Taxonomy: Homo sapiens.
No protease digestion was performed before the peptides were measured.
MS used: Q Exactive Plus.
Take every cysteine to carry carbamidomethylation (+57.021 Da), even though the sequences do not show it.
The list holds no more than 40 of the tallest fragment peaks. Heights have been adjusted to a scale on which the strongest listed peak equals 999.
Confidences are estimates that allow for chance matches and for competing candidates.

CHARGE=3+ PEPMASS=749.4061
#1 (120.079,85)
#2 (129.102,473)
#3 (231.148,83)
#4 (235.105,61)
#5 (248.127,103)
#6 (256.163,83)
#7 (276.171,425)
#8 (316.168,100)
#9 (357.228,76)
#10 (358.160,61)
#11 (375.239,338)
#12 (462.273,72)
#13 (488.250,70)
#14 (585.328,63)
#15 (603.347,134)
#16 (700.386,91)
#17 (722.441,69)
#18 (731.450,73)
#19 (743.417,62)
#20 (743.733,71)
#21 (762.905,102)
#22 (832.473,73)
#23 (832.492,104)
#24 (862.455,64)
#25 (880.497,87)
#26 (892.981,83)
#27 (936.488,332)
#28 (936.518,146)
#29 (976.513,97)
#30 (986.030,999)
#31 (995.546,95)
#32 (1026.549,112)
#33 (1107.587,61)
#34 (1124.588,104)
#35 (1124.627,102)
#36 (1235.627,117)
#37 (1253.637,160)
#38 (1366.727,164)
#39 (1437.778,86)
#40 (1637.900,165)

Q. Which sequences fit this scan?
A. FKVSFLSALEEYTKKLNTQ (prob. 99%)

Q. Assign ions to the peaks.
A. 120.08 Imm-F | 248.13 y2 | 276.17 b2 | 357.23 b3-H2O | 375.24 b3 | 462.27 b4 | 585.33 y5-H2O | 603.35 y5 | 700.39 y18 3+ | 731.45 y6 | 743.42 prec-H2O 3+ | 743.73 prec-NH3 3+ | 762.91 y13 2+ | 832.49 y7 | 880.50 b8 | 892.98 y15 2+ | 936.49 y16 2+ | 986.03 y17 2+ | 995.55 y8 | 1107.59 y9-NH3 | 1124.59 y9 | 1235.63 y10-H2O | 1253.64 y10 | 1366.73 y11 | 1437.78 y12 | 1637.90 y14